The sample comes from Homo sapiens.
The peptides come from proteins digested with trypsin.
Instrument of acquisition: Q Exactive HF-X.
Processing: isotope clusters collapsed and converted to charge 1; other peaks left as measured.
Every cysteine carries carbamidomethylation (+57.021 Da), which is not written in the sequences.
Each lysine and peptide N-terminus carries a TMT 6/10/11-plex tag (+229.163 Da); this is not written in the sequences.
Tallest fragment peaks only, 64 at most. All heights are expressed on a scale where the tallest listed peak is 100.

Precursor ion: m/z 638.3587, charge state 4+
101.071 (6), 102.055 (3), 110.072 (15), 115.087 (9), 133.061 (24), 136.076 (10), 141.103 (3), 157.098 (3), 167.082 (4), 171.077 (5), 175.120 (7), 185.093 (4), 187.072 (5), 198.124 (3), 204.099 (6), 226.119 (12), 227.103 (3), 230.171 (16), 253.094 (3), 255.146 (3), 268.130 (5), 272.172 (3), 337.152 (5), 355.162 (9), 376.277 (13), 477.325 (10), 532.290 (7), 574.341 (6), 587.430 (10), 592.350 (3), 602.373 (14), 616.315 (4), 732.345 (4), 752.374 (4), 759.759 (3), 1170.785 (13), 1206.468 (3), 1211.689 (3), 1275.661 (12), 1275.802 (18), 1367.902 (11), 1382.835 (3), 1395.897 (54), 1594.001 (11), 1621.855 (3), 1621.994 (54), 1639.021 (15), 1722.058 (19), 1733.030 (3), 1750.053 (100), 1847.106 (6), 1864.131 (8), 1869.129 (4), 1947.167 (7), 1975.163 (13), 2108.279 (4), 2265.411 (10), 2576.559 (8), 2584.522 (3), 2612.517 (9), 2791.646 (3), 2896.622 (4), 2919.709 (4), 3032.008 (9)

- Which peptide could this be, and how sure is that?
  KPKEPQPEQPQPSTSAN (prob. 0.99)

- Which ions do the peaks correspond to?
  immonium Q at 101.07, immonium E at 102.06, y1 at 133.06, int PS-CO at 157.10, int PS-H2O at 167.08, int PS at 185.09, y2-NH3 at 187.07, int PQ-CO at 198.12, y2 at 204.10, int PQ at 226.12, int EP at 227.10, cleaved tag at 230.17, int EPQ-H2O at 337.15, int EPQ at 355.16, b1 at 587.43, b4 at 1170.79, a6 at 1367.90, b6 at 1395.90, a8 at 1594.00, b8 at 1621.99, a9 at 1722.06, b9-NH3 at 1733.03, b9 at 1750.05, b10 at 1847.11, a11 at 1947.17, b11 at 1975.16

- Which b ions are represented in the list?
  b1, b4, b6, b8, b9, b10 and b11.

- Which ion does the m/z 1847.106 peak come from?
  Peak m/z 1847.106 -> b10: the first 10 residues (KPKEPQPEQP), charge 1+.

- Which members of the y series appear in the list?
  y1 and y2.

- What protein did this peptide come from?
  ATP-dependent RNA helicase DDX24 (DDX24, Q9GZR7), residues 843 to 859.